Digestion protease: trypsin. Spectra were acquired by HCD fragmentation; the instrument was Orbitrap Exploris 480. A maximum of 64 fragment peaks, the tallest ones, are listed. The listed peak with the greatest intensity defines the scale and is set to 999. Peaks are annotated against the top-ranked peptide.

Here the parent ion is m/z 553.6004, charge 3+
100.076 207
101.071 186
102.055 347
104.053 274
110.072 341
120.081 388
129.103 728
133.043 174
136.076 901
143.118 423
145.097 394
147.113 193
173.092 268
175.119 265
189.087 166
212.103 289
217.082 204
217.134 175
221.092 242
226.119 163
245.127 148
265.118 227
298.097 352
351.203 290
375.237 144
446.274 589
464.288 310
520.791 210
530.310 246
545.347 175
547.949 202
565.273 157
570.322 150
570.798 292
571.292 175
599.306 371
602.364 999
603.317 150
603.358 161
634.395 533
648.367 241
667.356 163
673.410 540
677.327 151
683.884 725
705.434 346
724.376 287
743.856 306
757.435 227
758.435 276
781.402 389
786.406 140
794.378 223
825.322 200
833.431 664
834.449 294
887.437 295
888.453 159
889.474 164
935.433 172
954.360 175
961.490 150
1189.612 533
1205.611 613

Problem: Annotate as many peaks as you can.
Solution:
102.055 Imm-E
110.072 Imm-H
120.081 Imm-F
129.103 y1-H2O
133.043 Imm-C(cam)
145.097 a2
147.113 y1
173.092 b2
351.203 y3
446.274 y4-H2O
464.288 y4
634.395 y6
705.434 y7
743.856 y13^2+
794.378 y14^2+
825.322 b7
954.360 b8
1189.612 y11

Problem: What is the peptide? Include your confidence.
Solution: ATC(cam)HPEEEAGLLGFK
Probability: 0.99

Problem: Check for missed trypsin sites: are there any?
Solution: No missed cleavages.

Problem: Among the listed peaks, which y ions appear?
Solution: y1, y3, y4, y6, y7, y11, y13 and y14.

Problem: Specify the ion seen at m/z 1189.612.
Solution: It is y11 at m/z 1189.612: the last 11 residues (PEEEAGLLGFK), charge 1+.